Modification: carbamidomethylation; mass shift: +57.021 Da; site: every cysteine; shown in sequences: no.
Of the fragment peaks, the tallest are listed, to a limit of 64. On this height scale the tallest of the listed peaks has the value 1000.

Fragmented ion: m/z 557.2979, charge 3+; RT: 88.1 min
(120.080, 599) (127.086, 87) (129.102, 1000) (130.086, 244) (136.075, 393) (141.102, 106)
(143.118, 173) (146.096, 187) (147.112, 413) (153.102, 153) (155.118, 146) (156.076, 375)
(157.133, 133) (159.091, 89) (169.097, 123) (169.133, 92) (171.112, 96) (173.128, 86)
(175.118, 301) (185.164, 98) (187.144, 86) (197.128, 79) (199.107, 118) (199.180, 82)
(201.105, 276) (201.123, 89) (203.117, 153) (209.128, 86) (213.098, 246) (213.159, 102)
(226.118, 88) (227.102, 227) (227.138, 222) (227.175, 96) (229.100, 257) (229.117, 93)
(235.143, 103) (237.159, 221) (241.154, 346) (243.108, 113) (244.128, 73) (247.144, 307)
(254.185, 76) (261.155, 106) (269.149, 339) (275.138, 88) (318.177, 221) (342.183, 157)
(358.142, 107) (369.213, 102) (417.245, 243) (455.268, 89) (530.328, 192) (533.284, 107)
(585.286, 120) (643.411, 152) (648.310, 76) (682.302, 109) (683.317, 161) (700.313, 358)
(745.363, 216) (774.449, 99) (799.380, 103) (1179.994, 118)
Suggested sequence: [Delta:H(2)C(2)]-VKDTDDVPMILVGNK (confidence 0.90)
Modifications: an acetaldehyde adduct on the N-terminus
Mass error: -2.3 ppm
Intensity explained: 36%
Backbone bonds with an ion: 12 of 14
Neutral mass: 1668.872 Da
Peak annotations: 129.10 (y1-H2O), 130.09 (y1-NH3), 147.11 (y1), 209.13 (y4++), 237.16 (b2-NH3), 244.13 (y2-NH3), 254.19 (b2), 261.16 (y2), 318.18 (y3), 342.18 (internal PMI), 369.21 (b3), 417.25 (y4), 455.27 (internal PMIL), 530.33 (y5), 585.29 (b5), 643.41 (y6), 682.30 (b6-H2O), 700.31 (b6), 774.45 (y7), 799.38 (b7)

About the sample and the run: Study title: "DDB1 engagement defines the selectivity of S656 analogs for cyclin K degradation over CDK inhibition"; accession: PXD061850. Sample source (organism): Homo sapiens. Sample details: strain: OCI-AML5; material: cells. The proteins were cleaved with trypsin. These are HCD spectra acquired on Q Exactive HF.